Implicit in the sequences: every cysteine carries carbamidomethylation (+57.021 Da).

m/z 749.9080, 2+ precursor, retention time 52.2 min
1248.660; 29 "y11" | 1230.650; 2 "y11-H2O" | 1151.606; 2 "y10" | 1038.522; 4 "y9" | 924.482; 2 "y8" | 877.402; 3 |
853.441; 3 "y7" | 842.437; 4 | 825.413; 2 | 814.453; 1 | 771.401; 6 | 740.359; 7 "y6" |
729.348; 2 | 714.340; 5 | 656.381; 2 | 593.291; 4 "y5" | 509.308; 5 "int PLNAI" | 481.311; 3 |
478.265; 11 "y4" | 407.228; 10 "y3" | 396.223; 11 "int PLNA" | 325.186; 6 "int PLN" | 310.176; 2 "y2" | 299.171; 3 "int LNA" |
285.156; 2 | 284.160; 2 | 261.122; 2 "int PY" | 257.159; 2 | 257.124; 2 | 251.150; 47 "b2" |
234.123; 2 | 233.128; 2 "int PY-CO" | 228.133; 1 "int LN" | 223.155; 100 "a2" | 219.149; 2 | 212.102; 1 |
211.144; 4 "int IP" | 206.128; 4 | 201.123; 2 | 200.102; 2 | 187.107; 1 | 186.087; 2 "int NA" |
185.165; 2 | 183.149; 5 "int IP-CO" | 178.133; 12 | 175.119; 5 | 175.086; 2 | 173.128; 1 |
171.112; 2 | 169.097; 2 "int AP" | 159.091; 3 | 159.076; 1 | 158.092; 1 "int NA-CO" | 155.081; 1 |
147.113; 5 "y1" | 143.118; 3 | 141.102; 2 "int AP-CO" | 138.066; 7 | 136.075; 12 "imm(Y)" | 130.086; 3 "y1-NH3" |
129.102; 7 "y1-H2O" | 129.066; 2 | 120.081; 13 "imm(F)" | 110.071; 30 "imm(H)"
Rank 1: HIPLNAIFDAPYK (very strong)
Modified residues: none; Molecular formula: C72H107N17O18; Calculated mass: 1497.7980 Da; Precursor error: +2.3 ppm; Matched intensity: 79%; Bonds covered: 11 of 12; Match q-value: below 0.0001; Protein match: Uncharacterized protein (PTTT1_LOCUS47035, A0A8J9T5A4); Protein positions: 16-28; Organism: Phaeodactylum tricornutum; Measured neutral mass: 1497.801 Da; Residues whose order the peaks leave open: H1-I2

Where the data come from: Organism: Phaeodactylum tricornutum. Sample conditions: material: cells. Cleaved with trypsin. Source instrument: Q Exactive Plus.